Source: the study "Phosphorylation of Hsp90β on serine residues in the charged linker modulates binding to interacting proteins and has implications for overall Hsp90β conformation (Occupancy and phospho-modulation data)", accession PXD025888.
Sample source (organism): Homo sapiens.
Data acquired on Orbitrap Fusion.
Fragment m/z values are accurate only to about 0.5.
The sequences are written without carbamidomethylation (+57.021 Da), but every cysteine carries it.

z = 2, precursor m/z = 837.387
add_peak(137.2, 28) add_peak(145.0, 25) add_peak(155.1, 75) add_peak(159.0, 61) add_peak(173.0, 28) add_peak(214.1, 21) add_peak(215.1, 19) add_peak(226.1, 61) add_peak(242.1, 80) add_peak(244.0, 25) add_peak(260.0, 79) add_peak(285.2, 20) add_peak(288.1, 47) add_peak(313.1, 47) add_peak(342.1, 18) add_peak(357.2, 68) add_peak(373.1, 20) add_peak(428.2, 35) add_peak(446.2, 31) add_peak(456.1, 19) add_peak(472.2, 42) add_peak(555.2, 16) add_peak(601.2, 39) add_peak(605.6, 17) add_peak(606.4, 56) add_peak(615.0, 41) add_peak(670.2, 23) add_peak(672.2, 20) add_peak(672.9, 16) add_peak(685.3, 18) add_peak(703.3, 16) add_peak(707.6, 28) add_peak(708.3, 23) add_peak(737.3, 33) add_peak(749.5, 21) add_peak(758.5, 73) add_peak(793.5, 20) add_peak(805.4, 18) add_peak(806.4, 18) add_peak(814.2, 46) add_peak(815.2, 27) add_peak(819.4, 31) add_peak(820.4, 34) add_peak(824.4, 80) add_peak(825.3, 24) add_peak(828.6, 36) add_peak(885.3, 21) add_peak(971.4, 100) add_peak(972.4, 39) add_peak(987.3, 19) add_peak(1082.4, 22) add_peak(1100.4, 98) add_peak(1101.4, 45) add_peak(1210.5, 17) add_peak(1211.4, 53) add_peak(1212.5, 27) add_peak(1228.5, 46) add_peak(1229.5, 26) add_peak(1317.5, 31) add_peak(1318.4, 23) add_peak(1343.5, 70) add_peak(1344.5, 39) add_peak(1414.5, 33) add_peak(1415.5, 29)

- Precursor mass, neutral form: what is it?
  1672.759 Da, i.e. (m/z − 1.00728) × 2.

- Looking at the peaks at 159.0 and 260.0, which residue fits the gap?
  Here the gap is 101.0, a match for threonine (T) with its residue mass of 101.0.

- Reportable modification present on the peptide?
  Yes. Modification(s): a heavy SILAC label on K10 and a heavy SILAC label on K15.

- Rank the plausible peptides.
  SATADQEFSK[+8.0142]EDMAK[+8.0142]
Posterior probability: 0.99

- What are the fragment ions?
  y1 = 155.1, y2 = 226.1, y3 = 357.2, y4 = 472.2, y5 = 601.2, y6 = 737.3, y7 = 824.4, y8 = 971.4, y9 = 1100.4, y10 = 1228.5, y10²⁺ = 615.0, y11 = 1343.5, y11²⁺ = 672.2, y12 = 1414.5, y12²⁺ = 708.3, y13²⁺ = 758.5, b2 = 159.0, b3 = 260.0, b5 = 446.2, b7 = 703.3, b12 = 1317.5, y7-H2O = 806.4, y9-H2O = 1082.4, y10-H2O = 1210.5, y13-H2O²⁺ = 749.5, b3-H2O = 242.1, b4-H2O = 313.1, b5-H2O = 428.2, b7-H2O = 685.3, precursor-H2O²⁺ = 828.6, y7 13C = 825.3, y8 13C = 972.4, y9 13C = 1101.4, y10 13C = 1229.5, b12 13C = 1318.4, y11 13C = 1344.5, y12 13C = 1415.5

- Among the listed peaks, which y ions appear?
  y1, y2, y3, y4, y5, y6, y7, y8, y9, y10, y11, y12 and y13.